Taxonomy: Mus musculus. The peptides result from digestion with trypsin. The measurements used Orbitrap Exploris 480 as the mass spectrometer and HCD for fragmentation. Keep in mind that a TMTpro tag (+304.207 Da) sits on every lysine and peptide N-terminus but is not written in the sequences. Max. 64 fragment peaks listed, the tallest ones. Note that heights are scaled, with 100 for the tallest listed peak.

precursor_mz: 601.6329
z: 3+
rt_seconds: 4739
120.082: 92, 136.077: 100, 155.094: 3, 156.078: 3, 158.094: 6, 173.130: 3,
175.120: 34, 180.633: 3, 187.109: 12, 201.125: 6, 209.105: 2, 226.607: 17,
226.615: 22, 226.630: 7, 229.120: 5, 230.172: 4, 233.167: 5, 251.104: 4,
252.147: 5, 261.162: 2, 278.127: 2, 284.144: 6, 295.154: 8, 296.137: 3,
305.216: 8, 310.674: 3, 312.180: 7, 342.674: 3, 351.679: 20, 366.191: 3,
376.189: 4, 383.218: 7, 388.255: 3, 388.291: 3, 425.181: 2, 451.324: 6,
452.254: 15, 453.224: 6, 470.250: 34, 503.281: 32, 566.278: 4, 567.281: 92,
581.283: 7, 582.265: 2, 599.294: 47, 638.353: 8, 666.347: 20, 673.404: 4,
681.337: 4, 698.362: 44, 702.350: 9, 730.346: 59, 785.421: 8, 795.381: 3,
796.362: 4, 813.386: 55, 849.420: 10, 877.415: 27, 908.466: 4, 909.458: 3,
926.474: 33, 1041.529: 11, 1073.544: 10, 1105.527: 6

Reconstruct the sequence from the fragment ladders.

At charge 3+, a precursor m/z of 601.6329 gives a neutral mass of 1801.877 Da.

y ladder as read from the C-terminus, with water plus a proton (19.018) as the base:
y1 175.120: +156.102 = R
y2 312.180: +137.060 = H
y3 383.218: +71.038 = A
y4 470.250: +87.032 = S
y5 599.294: +129.044 = E
y6 698.362: +99.068 = V
y7 813.386: +115.024 = D
y8 926.474: +113.088 = L/I
y9 1073.544: +147.070 = F
Delta (MH+ - last y): 729.34 = an unresolved gap

Here is the b series, read from the N-terminus and starting from a proton (1.007):
b1 452.254: +451.247 = M(+15.99) with the terminal +304.21
b2 567.281: +115.027 = D
b3 730.346: +163.065 = Y
b4 877.415: +147.069 = F
b6 1105.527: +228.112 = a gap that may be D + L/I, or E + V, or M + P (this step gives no order)

The match is M(+15.99)DYFLDVESAHR (calculated mass 1801.863 Da). These steps cannot tell L from I.

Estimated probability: 99%
Explained peaks: immonium Y at 136.077, immonium F at 120.082, b2 at 567.281, b3 at 730.346, y7 at 813.386, y5 at 599.294, y6 at 698.362, y4 at 470.250, y1 at 175.120, y8 at 926.474, b2-64 at 503.281, b4 at 877.415, b3-64 at 666.347, b1 at 452.254, b6-64 at 1041.529, y9 at 1073.544, a4 at 849.420, a3 at 702.350, tag ion at 305.216, y2-17 at 295.154, y5-18 at 581.283, y2 at 312.180, y3 at 383.218, y1-17 at 158.094, internal-LD-28 at 201.125, y4-17 at 453.224, b6 at 1105.527, internal-LD at 229.120, internal-FL-28 at 233.167, y7-17 at 796.362, internal-FLD at 376.189, y6-17 at 681.337, y8-18 at 908.466, y7-18 at 795.381, internal-SAH at 296.137, y3-17 at 366.191, internal-SAH-18 at 278.127, internal-AH at 209.105, internal-FL at 261.162, y5-17 at 582.265, internal-ESAH at 425.181